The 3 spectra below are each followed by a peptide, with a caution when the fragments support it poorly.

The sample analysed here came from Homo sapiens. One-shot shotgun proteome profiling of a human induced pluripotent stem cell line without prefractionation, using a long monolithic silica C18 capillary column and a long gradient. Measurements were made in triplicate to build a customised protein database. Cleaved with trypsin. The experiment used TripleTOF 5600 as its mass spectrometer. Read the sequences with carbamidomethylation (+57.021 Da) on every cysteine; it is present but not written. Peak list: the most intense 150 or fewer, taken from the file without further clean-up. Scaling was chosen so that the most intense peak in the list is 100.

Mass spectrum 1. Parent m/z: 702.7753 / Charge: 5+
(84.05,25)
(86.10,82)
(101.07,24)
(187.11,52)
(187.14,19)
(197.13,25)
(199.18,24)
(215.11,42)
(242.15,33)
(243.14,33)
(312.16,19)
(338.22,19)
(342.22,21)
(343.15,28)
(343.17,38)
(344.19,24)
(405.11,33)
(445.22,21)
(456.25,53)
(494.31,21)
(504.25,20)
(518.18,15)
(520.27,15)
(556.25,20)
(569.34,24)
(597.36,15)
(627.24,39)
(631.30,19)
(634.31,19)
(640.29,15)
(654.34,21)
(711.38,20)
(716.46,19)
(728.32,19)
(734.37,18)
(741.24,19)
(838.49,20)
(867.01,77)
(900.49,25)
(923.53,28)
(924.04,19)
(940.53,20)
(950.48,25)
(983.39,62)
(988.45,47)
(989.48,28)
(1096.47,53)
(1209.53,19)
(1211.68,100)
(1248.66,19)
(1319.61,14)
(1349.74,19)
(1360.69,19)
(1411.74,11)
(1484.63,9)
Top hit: DVQIILESCHNQNILGTILHPNGNITELLLK (confidence 90%)
Peak identities: 187.11 a2; 187.14 y3++; 215.11 b2; 343.17 b3; 456.25 b4; 569.34 b5; 597.36 y11-H2O++; 716.46 y6; 838.49 y15++; 867.01 y16++; 900.49 y24+++; 923.53 y17++; 924.04 y17++ M+1; 1211.68 y11

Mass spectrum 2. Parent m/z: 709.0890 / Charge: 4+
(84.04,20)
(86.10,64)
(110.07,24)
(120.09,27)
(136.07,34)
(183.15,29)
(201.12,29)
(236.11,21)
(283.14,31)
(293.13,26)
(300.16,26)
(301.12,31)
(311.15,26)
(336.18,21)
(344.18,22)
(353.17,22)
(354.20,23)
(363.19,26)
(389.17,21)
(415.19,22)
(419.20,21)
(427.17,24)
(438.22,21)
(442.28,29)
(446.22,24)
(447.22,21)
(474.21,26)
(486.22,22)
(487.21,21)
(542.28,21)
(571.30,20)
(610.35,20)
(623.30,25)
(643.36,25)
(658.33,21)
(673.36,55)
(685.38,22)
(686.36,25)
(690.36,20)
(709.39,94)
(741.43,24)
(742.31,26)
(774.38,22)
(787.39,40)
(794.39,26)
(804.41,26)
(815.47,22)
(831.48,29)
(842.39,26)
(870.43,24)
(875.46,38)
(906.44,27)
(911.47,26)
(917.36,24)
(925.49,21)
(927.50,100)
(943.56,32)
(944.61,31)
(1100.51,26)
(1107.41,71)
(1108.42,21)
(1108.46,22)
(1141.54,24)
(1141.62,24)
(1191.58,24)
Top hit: GSGDPSSSSSSGNPLVYLDVDANGKPLGR (confidence 60%)
Peak identities: 86.10 imm(L/I); 136.07 imm(Y); 301.12 internal DAN; 442.28 y4; 571.30 y11++; 741.43 y7; 815.47 y15++; 927.50 y9; 1107.41 b13; 1108.42 b13 M+1; 1141.62 y11

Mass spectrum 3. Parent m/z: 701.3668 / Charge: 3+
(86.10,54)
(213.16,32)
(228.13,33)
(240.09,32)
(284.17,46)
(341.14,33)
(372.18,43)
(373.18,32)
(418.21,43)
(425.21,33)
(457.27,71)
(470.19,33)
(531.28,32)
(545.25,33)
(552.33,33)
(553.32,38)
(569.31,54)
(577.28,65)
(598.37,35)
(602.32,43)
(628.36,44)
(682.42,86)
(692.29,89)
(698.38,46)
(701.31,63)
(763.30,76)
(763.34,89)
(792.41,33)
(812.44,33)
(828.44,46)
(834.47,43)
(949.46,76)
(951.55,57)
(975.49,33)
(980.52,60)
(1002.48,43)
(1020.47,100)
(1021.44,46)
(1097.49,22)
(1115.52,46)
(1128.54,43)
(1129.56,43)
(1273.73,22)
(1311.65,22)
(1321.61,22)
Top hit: LVLEQVVTSIASVADTAEEK (confidence 90%)
Peak identities: 86.10 imm(L/I); 213.16 b2; 577.28 y5; 682.42 b6; 763.34 y7; 949.46 y9; 951.55 b9-H2O; 1002.48 y10-H2O; 1020.47 y10